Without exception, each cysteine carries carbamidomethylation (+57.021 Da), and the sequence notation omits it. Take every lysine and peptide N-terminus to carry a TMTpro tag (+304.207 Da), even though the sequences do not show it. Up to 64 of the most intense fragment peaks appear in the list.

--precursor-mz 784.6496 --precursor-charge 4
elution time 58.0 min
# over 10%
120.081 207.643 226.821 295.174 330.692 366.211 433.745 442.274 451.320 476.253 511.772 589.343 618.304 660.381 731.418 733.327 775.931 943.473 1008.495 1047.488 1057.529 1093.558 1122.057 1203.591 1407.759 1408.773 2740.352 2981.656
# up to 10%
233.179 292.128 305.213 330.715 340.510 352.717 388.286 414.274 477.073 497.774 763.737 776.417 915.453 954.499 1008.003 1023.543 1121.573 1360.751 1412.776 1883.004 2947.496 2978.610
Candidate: HFAAYGAVEGGKEYNTVDMSPQR [confident]
Elemental formula: C126[13C]14H213N33[15N]4O42S
Monoisotopic mass: 3134.5741 Da
Mass error: -1.5 ppm
Explained intensity: 55%
Fragment annotation: 618.30 y5, 733.33 y6, 1047.49 y9, 943.47 y14^2, 1008.00 y15^2, 1057.53 y16^2, 1121.57 y18^2, 442.27 b1, 589.34 b2, 295.17 b2^2, 660.38 b3, 330.69 b3^2, 731.42 b4, 366.21 b4^2, 476.25 b6^2, 511.77 b7^2, 1093.56 b15-17^2, 414.27 a1, 292.13 int. AYG, 120.08 immonium F, 305.21 intact tag

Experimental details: Enzyme: trypsin. Tandem mass spectra were obtained on Orbitrap Fusion Lumos.